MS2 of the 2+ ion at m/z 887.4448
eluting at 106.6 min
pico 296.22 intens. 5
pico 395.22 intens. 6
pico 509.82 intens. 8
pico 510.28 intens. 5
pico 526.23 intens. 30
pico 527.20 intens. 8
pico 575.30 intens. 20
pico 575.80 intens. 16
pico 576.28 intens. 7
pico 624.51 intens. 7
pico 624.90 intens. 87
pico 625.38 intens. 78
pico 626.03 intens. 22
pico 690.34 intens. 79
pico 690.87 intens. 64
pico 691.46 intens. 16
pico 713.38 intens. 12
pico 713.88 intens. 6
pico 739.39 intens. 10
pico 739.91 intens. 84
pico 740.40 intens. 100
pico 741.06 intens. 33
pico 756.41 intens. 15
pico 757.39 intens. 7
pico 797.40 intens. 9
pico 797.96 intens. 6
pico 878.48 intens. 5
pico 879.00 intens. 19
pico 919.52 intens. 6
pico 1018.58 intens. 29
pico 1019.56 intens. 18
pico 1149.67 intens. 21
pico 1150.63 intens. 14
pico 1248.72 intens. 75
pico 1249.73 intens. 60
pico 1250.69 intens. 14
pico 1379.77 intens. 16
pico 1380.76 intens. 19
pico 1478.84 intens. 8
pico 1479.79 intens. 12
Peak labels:
| m/z | ion |
|---|---|
| 296.22 | y2 |
| 395.22 | y3 |
| 526.23 | y4 |
| 625.38 | y5 |
| 756.41 | y6 |
| 919.52 | b6 |
| 1018.58 | b7 |
| 1149.67 | b8 |
| 1248.72 | b9 |
| 1379.77 | b10 |
| 1478.84 | b11 |
| 739.39 | y6-NH3 |
| 878.48 | precursor-H2O++ |
| 527.20 | y4 isotope |
| 757.39 | y6 isotope |
| 1019.56 | b7 isotope |
| 1150.63 | b8 isotope |
| 1249.73 | b9 isotope |
Ranking: {"(tmtpro)-NLDSNAVMVMVNY": "very strong, 99%"}
Formula: C70[13C]7H125N17[15N]2O24S2
Mass error: -0.6 ppm
Share of listed intensity explained: 39%
Backbone bonds with an ion: 6 of 12
Measured neutral mass: 1772.875 Da
Specificity: one end was not made by the enzyme
Stretches of unproven order: N1-A6, N12-Y13

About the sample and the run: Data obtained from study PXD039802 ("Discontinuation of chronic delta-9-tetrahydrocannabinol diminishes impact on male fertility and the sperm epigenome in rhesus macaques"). Sampled organism(s): Macaca mulatta. Sample conditions: run type: fraction series; material: seminal fluid; mixed conditions: pre-THC, moderate THC, heavy THC and post-discontinuation samples plus pooled reference. Proteolysis: trypsin. Instrument: Orbitrap Fusion. Fragment m/z values are accurate only to about 0.5.